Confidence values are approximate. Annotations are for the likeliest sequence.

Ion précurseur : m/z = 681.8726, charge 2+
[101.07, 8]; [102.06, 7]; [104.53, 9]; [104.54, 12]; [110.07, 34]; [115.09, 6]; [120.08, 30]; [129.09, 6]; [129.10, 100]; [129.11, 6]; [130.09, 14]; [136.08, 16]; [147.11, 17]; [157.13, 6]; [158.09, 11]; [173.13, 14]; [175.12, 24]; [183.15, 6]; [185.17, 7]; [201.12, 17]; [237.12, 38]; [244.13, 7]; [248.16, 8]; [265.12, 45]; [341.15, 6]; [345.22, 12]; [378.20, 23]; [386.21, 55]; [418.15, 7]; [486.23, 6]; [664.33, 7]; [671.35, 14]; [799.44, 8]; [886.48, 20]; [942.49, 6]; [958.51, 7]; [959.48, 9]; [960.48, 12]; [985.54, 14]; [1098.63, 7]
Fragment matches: {"175.12": "y1 +R", "386.21": "y3 +PN", "671.35": "y6 +GID", "799.44": "y7 +K", "886.48": "y8 +S", "985.54": "y9 +V", "1098.63": "y10 +L", "265.12": "b2 +TY", "378.20": "b3 +L", "158.09": "y1-NH3", "237.12": "a2", "129.11": "Imm-R", "136.08": "Imm-Y"}
ID: TYLVSKGIDPNR
Reliability: 0.99
Mods: none
Elemental formula: C60H99N17O19
Precursor mass error: +0.2 ppm
Cleavages seen: 7 of 11
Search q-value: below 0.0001
Protein: Outer membrane protein A (ompA, A0ABR4RD08)
Protein positions: 119-130
Species: Bordetella bronchiseptica
Neutral mass: 1361.731 Da
Order not shown by the fragments: T1-Y2, G7-D9, P10-N11

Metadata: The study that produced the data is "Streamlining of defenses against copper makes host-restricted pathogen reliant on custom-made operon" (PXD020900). The sample originates from Bordetella bronchiseptica. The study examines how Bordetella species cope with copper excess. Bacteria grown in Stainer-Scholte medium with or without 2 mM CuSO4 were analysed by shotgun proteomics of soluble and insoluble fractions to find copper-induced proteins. Sample conditions: material: cells; medium: Stainer-Scholte medium. Protein digestion was performed with trypsin. Tandem mass spectra were obtained on Q Exactive.